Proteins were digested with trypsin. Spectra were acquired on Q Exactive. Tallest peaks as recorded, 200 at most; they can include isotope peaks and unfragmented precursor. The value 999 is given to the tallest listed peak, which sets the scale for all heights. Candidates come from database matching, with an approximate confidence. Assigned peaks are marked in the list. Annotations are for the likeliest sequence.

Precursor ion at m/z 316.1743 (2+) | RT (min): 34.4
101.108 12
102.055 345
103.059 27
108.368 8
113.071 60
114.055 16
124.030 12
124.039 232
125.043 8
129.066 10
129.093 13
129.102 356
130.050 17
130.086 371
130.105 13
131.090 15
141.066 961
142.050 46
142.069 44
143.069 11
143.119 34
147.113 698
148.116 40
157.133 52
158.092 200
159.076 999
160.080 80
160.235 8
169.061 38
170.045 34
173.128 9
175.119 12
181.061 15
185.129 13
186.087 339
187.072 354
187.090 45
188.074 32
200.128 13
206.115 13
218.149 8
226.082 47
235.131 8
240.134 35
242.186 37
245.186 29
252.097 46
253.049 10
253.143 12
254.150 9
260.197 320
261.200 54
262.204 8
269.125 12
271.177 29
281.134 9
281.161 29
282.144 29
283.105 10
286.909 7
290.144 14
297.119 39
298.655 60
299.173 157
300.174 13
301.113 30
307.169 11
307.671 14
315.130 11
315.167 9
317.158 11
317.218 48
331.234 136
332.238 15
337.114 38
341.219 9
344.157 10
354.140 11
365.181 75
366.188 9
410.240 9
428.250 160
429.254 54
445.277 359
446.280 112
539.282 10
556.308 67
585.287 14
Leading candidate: no peptide assigned